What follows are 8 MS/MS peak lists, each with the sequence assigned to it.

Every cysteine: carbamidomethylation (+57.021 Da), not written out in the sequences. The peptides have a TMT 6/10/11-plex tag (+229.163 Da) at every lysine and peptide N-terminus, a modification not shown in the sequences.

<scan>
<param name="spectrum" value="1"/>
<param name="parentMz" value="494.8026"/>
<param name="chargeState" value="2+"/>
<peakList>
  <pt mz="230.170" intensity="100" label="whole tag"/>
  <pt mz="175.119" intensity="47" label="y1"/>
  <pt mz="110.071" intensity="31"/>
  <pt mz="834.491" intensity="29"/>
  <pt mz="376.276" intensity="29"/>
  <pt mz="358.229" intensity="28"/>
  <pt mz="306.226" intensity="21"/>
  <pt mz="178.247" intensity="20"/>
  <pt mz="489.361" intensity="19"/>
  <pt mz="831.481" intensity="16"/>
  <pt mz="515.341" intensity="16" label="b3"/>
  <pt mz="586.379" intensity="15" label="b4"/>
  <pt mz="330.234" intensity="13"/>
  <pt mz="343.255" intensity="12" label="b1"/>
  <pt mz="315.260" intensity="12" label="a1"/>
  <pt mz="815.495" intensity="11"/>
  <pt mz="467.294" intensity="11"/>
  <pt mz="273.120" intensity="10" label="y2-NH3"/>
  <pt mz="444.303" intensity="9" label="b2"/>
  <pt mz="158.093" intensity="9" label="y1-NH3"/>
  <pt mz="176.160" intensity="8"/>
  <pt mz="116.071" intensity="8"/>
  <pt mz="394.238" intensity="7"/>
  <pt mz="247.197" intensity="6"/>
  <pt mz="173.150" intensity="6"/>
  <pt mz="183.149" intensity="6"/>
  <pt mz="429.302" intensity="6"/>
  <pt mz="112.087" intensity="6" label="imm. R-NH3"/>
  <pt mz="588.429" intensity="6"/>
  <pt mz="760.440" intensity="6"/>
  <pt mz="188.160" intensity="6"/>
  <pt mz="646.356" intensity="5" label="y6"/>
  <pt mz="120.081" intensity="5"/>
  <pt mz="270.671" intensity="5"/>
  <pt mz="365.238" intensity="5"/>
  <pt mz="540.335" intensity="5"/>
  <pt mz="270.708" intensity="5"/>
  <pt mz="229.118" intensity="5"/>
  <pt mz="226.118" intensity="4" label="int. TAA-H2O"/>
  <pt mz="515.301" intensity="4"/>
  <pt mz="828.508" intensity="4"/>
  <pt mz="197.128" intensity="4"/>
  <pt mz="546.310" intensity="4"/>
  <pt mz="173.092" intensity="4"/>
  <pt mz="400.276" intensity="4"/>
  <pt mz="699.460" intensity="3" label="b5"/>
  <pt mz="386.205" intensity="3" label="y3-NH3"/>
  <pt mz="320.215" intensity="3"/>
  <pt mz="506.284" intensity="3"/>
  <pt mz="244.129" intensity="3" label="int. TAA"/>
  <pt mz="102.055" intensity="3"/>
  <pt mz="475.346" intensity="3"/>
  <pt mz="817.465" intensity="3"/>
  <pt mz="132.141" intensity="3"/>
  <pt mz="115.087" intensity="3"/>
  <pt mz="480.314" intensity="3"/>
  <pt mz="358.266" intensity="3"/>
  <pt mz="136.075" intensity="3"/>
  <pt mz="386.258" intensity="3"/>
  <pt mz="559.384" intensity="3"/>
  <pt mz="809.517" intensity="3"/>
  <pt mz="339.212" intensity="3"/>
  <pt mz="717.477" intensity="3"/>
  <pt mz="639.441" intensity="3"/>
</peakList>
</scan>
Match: LTAALDR
Confidence: high, 90%
Could also be: LTAAIDR (very low, 5%)
Mods: only the fixed ones
Formula: C40[13C]4H78N11[15N]O13
Residues the ladder does not order: none

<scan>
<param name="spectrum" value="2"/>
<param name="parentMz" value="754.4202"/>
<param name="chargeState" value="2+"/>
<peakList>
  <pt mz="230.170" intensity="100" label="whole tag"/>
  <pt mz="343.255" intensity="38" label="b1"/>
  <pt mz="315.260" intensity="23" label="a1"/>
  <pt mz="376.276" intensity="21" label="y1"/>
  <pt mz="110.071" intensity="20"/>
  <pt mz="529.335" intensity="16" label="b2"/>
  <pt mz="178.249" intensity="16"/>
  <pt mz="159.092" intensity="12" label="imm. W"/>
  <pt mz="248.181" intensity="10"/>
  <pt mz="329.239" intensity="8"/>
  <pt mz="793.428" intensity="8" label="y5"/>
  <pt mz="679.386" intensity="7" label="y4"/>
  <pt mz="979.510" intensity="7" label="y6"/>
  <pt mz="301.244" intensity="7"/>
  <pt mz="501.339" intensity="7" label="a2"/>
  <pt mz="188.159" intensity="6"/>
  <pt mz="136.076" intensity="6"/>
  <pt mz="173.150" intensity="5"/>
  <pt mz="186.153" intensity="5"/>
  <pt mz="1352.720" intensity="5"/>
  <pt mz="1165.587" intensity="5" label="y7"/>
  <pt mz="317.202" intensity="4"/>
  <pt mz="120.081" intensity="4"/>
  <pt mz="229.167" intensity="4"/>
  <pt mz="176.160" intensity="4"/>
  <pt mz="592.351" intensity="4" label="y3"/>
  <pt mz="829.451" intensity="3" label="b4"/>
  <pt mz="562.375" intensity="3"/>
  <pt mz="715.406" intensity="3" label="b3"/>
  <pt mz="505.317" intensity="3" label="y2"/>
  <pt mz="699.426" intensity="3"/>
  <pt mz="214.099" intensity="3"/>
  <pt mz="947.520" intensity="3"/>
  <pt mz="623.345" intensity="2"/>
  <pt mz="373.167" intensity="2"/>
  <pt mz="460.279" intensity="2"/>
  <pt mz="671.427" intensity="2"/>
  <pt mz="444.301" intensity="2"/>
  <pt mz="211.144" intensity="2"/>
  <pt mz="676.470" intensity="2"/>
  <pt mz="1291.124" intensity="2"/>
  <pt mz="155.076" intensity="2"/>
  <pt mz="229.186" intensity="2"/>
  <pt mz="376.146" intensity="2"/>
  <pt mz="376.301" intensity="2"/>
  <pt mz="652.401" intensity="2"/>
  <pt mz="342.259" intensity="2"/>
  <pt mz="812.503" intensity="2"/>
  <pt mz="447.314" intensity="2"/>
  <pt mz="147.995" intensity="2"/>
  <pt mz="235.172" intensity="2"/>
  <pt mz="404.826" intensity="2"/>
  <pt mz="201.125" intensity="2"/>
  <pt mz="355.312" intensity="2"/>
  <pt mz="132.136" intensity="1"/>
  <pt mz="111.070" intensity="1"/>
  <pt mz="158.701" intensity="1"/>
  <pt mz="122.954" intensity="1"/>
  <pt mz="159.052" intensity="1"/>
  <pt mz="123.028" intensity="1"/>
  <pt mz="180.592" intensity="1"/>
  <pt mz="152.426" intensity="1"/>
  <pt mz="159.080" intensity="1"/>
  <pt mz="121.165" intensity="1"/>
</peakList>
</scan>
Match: LWWNSSEK
Confidence: very high, 99%
Mods: only the fixed ones
Formula: C65[13C]8H108N14[15N]2O18
Protein match: E3 ubiquitin-protein ligase listerin (LTN1, O94822)
Residues the ladder does not order: none

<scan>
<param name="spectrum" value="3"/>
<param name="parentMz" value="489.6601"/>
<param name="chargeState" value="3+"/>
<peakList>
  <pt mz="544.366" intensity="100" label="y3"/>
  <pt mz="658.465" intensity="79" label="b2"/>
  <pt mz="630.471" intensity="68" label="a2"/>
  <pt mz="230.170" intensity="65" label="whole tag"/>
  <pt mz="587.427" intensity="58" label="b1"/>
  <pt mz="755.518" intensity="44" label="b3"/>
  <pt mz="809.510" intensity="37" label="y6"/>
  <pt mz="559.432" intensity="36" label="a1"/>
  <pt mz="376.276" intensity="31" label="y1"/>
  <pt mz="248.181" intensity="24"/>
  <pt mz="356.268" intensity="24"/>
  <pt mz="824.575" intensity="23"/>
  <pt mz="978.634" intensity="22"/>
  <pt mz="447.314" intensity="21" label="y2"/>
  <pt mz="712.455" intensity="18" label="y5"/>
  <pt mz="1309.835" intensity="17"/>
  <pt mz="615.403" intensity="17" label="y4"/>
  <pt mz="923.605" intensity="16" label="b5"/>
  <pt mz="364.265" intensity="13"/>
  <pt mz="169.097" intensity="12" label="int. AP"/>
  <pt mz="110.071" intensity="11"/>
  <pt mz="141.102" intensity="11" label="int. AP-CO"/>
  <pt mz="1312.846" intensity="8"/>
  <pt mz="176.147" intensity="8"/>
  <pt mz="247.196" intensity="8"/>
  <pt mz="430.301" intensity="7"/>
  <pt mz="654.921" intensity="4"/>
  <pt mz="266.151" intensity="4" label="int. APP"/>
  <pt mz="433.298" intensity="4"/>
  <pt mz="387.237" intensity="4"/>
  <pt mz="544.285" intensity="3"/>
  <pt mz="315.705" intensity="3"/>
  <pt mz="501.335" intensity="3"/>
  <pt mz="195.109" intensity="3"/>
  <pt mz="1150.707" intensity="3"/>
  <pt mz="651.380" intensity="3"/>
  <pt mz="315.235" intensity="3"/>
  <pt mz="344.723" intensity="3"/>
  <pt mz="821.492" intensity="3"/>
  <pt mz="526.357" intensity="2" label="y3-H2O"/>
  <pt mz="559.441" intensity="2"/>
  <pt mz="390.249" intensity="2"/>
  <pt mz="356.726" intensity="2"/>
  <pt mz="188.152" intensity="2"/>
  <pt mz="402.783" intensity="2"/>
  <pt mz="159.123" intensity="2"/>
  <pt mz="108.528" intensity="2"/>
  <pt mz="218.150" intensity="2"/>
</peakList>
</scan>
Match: KAPPAPAK
Confidence: very high, 99%
Mods: only the fixed ones
Formula: C60[13C]12H122N13[15N]3O15
Protein match: Cytoplasmic 60S subunit biogenesis factor ZNF622 (ZNF622, Q969S3)
Residues the ladder does not order: none

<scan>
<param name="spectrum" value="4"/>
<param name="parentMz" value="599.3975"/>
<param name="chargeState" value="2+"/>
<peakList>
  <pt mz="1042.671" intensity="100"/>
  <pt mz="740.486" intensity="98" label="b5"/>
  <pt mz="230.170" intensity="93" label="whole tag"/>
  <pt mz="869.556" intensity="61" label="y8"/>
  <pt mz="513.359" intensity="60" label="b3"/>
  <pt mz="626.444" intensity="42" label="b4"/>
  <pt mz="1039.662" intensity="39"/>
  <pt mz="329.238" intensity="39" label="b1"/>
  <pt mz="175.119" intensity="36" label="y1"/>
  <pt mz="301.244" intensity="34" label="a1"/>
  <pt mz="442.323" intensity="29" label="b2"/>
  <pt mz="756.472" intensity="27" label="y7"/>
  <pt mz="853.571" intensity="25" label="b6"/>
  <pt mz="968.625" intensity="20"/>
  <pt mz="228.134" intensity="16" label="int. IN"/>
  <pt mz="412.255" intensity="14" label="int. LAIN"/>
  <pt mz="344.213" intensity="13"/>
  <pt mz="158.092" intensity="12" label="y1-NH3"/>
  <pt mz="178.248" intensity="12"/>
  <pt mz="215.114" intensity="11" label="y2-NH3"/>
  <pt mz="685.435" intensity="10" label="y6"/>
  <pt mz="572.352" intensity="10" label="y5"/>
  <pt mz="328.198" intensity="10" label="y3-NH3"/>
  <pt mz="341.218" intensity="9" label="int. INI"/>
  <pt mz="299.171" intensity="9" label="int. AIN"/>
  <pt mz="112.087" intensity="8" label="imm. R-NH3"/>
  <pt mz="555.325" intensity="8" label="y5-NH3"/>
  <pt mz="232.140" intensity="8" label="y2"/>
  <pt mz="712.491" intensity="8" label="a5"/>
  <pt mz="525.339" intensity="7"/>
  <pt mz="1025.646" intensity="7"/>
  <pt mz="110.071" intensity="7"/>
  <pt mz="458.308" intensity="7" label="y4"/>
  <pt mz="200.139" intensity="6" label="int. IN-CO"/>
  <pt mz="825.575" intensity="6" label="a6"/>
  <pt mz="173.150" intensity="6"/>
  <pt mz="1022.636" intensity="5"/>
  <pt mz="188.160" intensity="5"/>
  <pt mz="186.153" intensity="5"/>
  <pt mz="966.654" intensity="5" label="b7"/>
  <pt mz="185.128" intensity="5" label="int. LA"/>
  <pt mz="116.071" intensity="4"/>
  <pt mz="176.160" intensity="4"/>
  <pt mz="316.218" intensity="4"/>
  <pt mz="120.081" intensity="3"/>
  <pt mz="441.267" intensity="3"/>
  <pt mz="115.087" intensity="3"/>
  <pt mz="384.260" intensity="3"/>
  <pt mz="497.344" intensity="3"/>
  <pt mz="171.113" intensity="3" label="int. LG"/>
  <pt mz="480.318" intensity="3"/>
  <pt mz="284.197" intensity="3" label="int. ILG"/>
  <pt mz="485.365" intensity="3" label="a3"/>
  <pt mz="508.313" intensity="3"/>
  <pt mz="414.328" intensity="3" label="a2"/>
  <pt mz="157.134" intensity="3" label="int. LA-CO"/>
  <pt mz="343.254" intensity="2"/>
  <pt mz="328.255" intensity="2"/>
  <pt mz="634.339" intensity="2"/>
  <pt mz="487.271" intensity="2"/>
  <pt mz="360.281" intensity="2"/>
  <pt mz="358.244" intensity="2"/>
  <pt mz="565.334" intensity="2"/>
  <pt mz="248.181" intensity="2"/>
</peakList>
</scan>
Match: VLAINILGR
Confidence: very high, 99%
Mods: only the fixed ones
Formula: C52[13C]4H101N14[15N]O13
Protein match: AP-1 complex subunit gamma-1 (AP1G1, O43747)
Residues the ladder does not order: none

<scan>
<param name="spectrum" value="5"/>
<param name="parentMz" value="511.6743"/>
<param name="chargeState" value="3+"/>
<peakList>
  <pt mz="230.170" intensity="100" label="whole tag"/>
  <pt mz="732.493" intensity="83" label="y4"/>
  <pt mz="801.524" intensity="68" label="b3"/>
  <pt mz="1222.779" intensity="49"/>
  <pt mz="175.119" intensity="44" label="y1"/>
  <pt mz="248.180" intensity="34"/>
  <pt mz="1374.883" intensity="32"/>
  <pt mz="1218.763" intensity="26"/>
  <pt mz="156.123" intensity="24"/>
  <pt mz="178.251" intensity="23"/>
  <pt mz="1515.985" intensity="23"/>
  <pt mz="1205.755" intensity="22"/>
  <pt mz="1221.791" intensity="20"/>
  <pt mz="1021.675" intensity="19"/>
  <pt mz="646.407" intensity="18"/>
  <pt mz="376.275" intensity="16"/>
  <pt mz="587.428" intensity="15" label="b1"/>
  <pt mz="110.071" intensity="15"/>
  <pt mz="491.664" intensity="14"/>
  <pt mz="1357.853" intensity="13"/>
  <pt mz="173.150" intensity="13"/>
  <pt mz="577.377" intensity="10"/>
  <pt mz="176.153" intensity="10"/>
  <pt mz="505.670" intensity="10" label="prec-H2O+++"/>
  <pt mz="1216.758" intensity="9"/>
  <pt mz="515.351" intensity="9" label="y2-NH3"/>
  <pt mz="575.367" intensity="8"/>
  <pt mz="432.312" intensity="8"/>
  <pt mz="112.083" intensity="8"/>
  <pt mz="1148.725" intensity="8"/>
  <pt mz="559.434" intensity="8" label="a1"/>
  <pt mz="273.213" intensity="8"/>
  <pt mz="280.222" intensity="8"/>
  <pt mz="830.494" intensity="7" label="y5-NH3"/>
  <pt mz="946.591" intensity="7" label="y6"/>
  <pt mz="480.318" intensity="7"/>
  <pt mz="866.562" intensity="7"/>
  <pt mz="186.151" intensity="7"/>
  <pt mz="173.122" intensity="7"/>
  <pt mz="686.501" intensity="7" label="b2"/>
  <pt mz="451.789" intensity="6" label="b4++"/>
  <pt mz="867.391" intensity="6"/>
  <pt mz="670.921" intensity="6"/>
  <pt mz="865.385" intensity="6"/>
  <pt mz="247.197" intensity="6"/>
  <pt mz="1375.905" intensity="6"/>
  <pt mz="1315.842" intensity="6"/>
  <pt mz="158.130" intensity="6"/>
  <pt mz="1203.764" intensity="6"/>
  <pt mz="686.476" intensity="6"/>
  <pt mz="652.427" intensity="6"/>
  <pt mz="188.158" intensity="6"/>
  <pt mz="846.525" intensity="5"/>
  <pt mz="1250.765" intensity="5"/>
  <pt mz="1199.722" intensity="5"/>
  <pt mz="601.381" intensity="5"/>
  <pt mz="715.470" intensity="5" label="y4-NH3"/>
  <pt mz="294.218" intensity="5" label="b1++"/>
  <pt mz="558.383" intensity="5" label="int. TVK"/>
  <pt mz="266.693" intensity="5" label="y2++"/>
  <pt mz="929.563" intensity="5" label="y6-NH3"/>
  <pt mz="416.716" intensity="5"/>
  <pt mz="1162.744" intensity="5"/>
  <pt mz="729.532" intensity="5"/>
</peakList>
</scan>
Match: KVDTVKR
Confidence: high, 95%
Mods: only the fixed ones
Formula: C60[13C]12H128N15[15N]3O17
Residues the ladder does not order: none

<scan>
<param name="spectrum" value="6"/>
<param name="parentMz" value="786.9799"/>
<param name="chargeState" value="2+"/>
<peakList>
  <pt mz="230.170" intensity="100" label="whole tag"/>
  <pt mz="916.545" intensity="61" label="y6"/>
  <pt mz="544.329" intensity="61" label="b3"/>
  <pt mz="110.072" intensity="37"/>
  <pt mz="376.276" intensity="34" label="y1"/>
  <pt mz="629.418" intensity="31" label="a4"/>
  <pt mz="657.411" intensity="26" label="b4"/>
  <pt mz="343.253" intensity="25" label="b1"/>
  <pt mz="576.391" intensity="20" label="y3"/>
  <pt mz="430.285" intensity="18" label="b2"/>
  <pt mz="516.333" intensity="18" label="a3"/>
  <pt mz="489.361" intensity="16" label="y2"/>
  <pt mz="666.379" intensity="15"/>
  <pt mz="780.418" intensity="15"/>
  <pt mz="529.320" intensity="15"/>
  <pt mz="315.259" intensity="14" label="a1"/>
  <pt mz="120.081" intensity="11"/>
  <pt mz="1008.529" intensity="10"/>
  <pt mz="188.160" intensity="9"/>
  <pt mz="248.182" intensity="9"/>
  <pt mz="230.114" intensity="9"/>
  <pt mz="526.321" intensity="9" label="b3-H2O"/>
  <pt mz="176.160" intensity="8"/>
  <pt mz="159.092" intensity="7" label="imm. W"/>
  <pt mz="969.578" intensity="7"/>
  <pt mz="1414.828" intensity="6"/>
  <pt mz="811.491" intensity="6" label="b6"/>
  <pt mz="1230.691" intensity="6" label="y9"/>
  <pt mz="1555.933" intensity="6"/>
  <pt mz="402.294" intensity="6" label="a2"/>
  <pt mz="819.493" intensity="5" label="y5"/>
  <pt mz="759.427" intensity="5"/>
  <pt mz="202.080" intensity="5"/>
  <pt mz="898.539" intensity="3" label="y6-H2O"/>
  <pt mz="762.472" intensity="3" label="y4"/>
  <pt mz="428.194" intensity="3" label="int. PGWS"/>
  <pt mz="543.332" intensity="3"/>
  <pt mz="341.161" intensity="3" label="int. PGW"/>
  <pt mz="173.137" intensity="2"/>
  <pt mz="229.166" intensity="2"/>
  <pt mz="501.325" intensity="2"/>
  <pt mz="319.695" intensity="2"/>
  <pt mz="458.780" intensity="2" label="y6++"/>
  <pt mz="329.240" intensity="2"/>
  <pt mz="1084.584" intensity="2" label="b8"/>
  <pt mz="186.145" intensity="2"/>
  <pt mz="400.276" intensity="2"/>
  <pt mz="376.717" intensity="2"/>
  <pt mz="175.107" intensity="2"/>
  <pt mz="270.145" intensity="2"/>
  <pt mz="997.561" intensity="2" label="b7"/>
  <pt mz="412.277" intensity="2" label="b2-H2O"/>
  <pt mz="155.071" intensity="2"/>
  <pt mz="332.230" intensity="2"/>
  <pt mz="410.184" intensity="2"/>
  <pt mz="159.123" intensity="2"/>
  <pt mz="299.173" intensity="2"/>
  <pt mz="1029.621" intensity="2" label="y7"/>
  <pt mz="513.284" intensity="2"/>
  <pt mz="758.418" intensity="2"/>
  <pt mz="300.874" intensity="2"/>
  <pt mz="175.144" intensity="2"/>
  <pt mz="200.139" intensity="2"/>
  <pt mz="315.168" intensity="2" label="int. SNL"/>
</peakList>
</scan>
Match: LSNLPGWSLK
Confidence: very high, 99%
Mods: only the fixed ones
Formula: C68[13C]8H123N15[15N]2O18
Protein match: Integrator complex subunit 9 (INTS9, Q9NV88)
Residues the ladder does not order: none

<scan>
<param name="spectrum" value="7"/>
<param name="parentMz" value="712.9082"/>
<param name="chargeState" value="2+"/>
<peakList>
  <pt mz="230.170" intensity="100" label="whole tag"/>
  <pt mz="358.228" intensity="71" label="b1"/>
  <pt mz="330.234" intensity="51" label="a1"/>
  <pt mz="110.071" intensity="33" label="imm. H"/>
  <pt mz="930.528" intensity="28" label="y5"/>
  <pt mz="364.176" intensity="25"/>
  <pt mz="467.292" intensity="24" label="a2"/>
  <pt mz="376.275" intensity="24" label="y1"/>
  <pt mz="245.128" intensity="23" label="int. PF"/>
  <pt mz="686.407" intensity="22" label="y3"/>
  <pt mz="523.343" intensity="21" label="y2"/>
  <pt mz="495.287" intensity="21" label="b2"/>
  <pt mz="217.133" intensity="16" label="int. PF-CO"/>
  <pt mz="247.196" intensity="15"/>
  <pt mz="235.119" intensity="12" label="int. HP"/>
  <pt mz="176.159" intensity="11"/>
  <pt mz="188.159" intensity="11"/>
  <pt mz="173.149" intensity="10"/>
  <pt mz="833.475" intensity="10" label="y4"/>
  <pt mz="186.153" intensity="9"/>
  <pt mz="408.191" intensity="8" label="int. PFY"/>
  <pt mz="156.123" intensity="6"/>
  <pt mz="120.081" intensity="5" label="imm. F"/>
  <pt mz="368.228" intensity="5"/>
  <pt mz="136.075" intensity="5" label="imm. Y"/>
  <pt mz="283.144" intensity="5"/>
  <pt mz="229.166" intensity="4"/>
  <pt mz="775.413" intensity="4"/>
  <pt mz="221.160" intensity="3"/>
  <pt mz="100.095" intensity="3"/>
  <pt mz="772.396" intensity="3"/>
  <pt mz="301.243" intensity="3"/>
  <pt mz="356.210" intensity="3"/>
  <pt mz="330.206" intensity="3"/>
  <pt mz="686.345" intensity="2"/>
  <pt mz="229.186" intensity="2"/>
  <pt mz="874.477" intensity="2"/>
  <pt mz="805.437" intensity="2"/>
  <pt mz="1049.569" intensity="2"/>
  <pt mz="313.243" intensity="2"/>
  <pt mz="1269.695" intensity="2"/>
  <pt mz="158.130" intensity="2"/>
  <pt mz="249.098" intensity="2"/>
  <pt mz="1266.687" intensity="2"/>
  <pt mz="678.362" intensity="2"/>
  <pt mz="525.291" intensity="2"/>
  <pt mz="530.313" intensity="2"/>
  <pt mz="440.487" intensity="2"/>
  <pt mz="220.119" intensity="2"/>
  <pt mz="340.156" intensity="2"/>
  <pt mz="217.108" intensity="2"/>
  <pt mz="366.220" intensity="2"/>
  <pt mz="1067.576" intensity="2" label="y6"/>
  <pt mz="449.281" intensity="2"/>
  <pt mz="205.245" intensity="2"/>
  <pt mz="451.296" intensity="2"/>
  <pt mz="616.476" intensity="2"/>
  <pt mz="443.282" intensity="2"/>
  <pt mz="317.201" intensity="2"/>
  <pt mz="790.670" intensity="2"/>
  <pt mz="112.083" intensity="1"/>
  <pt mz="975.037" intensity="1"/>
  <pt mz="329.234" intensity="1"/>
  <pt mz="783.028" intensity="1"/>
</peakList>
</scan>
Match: QHPFYFK
Confidence: very high, 99%
Mods: only the fixed ones
Formula: C65[13C]8H103N13[15N]2O14
Protein match: N-alpha-acetyltransferase 15, NatA auxiliary subunit (NAA15, Q9BXJ9)
Residues the ladder does not order: none

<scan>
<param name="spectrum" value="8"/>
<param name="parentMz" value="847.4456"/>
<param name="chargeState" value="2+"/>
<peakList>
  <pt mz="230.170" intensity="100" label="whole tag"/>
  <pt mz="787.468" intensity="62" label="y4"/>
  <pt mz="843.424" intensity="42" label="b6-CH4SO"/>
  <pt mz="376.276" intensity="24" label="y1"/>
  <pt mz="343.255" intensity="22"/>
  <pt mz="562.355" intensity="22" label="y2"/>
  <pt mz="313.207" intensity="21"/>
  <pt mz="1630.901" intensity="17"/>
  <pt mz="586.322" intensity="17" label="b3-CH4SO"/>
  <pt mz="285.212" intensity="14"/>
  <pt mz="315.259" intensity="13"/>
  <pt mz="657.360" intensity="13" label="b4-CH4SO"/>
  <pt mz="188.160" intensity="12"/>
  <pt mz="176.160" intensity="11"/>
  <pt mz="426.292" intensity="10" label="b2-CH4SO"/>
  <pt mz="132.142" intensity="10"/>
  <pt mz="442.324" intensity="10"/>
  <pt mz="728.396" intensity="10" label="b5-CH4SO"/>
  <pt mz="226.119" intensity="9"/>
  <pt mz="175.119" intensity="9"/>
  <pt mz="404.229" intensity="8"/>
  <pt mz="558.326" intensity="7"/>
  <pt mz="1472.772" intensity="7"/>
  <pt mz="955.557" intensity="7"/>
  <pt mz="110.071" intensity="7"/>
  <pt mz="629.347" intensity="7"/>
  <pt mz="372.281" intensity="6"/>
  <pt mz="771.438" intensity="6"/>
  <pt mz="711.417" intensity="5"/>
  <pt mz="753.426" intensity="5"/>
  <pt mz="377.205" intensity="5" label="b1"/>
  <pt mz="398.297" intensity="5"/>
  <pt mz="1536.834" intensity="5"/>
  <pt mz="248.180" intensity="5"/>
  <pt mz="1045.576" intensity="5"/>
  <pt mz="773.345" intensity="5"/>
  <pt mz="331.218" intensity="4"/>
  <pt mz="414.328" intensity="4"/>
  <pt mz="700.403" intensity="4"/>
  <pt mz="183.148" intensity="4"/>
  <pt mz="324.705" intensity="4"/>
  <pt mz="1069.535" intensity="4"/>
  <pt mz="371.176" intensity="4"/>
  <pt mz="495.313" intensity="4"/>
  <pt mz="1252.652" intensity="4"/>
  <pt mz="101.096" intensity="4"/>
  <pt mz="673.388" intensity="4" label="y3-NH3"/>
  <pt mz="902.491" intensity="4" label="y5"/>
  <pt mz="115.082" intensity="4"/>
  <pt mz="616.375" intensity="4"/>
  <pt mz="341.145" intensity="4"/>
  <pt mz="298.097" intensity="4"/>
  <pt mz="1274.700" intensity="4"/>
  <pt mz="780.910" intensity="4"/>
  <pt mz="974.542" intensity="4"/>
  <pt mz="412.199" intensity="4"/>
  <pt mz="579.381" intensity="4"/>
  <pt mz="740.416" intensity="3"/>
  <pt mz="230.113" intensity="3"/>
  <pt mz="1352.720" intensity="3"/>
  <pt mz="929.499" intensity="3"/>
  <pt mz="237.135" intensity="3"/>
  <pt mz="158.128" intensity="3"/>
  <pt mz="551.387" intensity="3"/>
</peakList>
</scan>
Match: M[Oxidation]LCAADPQWK
Confidence: very high, 98%
Mods: oxidation on M1
Formula: C69[13C]8H122N16[15N]2O20S2
Protein match: Urokinase-type plasminogen activator (PLAU, P00749)
Residues the ladder does not order: L2-A5, P7-Q8

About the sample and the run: Sample origin: Homo sapiens. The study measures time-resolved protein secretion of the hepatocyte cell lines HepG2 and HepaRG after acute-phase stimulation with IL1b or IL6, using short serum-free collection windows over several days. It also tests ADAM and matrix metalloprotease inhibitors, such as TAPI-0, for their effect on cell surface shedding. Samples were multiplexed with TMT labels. The protease used was trypsin. Data were collected on Q Exactive.